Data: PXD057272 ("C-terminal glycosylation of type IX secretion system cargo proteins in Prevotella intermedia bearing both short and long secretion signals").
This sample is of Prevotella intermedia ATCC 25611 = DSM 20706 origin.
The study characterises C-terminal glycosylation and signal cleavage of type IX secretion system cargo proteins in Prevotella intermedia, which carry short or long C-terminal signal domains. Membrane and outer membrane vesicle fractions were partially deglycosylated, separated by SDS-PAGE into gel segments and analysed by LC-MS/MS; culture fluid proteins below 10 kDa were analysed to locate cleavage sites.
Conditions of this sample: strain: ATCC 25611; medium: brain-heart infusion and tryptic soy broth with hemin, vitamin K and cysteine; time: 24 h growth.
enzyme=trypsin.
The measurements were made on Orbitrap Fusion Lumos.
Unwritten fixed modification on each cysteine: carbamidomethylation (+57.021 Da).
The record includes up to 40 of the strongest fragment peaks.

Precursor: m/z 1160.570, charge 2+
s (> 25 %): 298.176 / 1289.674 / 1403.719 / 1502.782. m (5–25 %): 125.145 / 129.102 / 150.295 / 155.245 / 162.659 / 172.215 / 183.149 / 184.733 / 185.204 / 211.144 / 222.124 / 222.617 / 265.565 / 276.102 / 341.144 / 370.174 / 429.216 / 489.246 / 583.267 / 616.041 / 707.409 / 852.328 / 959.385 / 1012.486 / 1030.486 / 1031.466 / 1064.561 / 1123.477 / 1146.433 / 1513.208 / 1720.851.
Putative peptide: GMSNPLSMVNPQDIESFNVLK
P(correct): 90%
Modified residues: none; Monoisotopic mass: 2319.1239 Da; Share of listed intensity explained: 51%; Order not fixed by the main ion series: G1-S3, N4-L6, S7-M8, P11-Q12, D13-E15, S16-K21
Labelled peaks:
707.409,y6
1064.561,y9
1289.674,y11
1403.719,y12
1502.782,y13
1720.851,y15
276.102,b3
1031.466,b10
129.102,y1-18
298.176,int. PLS
341.144,int. PQD
429.216,int. PLSM